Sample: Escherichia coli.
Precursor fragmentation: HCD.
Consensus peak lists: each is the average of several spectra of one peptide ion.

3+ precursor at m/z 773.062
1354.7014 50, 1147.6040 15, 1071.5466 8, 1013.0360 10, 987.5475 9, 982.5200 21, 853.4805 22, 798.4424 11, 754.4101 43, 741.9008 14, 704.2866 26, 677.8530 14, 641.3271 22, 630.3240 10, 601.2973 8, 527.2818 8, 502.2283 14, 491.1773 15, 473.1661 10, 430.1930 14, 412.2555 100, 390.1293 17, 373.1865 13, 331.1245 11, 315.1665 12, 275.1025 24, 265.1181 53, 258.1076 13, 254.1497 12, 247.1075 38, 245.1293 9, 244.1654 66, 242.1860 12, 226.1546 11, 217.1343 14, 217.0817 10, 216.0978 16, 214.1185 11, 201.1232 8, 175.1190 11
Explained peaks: 244.1654 y2 +PK | 412.2555 y4 +PA | 527.2818 y5 +D | 641.3271 y6 +N | 754.4101 y7 +L | 853.4805 y8 +V | 982.5200 y9 +E | 1354.7014 y12 +PFQ | 677.8530 y12²⁺ | 741.9008 y13²⁺ +K | 798.4424 y14²⁺ +L | 1013.0360 y18²⁺ | 226.1546 y2-H2O | 275.1025 b2-H2O | 390.1293 b3-H2O | 491.1773 b4-H2O | 704.2866 b6-H2O | 265.1181 a2 | 214.1185 internal NV | 216.0978 internal TN | 217.0817 internal DT | 217.1343 internal PF-CO | 242.1860 internal LK | 245.1293 internal PF | 258.1076 internal QE | 315.1665 internal TNV | 331.1245 internal DTN | 373.1865 internal PFQ | 430.1930 internal DTNV | 502.2283 internal PFQE | 601.2973 internal PFQEV
ID: EYDTNVLKPFQEVLNDPAPK
How sure: 99%
Close rivals: -
Molecular formula: C105H161N25O34
Calculated mass: 2316.1638 Da
Share of listed intensity explained: 85%
Cleavages seen: 11 of 19
Protein's organism: Escherichia coli
Stretches of unproven order: E1-Y2, D3-V6, P9-Q11, P17-A18, P19-K20